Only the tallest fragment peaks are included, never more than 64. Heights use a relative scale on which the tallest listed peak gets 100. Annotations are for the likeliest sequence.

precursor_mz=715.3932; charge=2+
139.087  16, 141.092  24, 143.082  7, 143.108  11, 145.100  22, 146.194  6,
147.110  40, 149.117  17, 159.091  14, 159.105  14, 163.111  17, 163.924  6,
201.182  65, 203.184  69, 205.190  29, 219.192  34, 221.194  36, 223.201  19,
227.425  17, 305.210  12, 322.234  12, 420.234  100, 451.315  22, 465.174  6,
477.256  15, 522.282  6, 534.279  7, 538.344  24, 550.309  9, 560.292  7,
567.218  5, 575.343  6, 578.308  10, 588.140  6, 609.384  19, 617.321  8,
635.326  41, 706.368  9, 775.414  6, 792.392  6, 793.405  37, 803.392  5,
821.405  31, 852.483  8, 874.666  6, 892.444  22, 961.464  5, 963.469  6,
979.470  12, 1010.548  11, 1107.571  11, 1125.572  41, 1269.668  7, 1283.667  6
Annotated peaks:
451.315 y1 +K[iTRAQ8plex]
538.344 y2 +S
609.384 y3 +A
852.483 y5 +GW
1010.548 y7 +GT
420.234 b1 +[iTRAQ8plex]-D
477.256 b2 +G
578.308 b3 +T
635.326 b4 +G
821.405 b5 +W
892.444 b6 +A
979.470 b7 +S
560.292 b3-H2O
617.321 b4-H2O
803.392 b5-H2O
961.464 b7-H2O
550.309 a3
793.405 a5
159.091 Imm-W
305.210 whole tag
Top candidate: [iTRAQ8plex]-DGTGWASK[iTRAQ8plex], 99%
Theoretical neutral mass: 1428.7823 Da | Share of listed intensity explained: 41% | Order not fixed by the main ion series: none

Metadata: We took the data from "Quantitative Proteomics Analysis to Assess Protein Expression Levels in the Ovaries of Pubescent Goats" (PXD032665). Sample origin: Capra hircus. Sample conditions: strain: Anhui white goat; material: ovary; itraq mix: prepubertal and pubertal ovaries. Enzymatic digestion was performed using trypsin. Spectra from Q Exactive HF.